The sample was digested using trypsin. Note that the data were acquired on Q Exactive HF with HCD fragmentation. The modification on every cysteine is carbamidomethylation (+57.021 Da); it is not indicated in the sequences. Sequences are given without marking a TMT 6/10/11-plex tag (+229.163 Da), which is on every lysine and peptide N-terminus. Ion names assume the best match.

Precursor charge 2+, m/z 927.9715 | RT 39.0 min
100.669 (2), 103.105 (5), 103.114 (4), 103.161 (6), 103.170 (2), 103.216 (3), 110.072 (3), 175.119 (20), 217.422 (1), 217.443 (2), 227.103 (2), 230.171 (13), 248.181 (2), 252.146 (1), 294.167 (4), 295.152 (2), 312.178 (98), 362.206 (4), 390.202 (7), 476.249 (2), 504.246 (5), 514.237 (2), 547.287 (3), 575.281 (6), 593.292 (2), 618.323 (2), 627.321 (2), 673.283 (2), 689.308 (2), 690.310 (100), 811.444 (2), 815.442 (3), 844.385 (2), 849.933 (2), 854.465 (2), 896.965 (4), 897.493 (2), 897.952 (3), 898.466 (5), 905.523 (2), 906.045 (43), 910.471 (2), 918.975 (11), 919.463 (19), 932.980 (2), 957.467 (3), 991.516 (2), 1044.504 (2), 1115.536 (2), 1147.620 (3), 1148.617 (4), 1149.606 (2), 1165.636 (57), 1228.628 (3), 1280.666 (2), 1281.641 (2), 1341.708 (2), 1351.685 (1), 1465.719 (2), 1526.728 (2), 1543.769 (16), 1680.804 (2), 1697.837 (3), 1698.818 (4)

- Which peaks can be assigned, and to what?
  690.310 → b4
312.178 → y2
1165.636 → y11
175.119 → y1
919.463 → p-17(2+)
1543.769 → b13
230.171 → cleaved tag
918.975 → p-18(2+)
390.202 → b1
575.281 → b3
504.246 → b2
898.466 → y8
1148.617 → y11-17
294.167 → y2-18
362.206 → a1
957.467 → b7
1228.628 → b10
1147.620 → y11-18
110.072 → imm(H)
547.287 → a3
1115.536 → b9
1280.666 → y12
844.385 → b6
1044.504 → b8
1341.708 → b11
514.237 → y4
673.283 → b4-17
811.444 → y7
476.249 → a2
627.321 → y5
295.152 → y2-17
1526.728 → b13-17

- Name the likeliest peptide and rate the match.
  CNADPGLSALLSDHR - 99%